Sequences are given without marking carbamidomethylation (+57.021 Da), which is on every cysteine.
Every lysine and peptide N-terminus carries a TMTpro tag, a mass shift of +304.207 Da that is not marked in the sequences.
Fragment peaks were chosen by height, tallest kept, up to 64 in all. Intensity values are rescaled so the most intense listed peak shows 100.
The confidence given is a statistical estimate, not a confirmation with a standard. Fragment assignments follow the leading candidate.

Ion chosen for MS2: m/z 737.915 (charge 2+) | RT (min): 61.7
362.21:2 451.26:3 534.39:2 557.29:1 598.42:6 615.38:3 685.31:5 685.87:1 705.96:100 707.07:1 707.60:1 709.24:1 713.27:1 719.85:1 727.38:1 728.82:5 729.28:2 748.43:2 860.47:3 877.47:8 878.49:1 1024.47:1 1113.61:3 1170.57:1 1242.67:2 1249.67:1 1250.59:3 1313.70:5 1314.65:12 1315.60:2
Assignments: 451.26 = y1 +K, 598.42 = y2 +M[Oxidation], 860.47 = y4 +FD, 1113.61 = y7 +PGV, 362.21 = b1 +G, 615.38 = b4 +PGV, 877.47 = b6 +FD, 1024.47 = b7 +M[Oxidation], 728.82 = parent-H2O²⁺, 878.49 = b6 iso1
Call: GPGVFDM[Oxidation]K (confidence 99%)
PTMs: oxidation on M7
Chemical formula: C54[13C]14H109N11[15N]4O18S
Intensity explained: 19%
Bond coverage: 4 of 7
Protein's organism: Streptomyces formicae
Measured neutral mass: 1473.815 Da

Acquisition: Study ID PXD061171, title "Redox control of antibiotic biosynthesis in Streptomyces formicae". Organism: Streptomyces formicae. Experimental condition: material: whole-cell biomass; medium: SFM agar; time: 5 days growth. Digestion: trypsin. Fragment spectra were generated by CID and measured on Orbitrap Eclipse. Expect fragment mass errors of up to 0.5 m/z.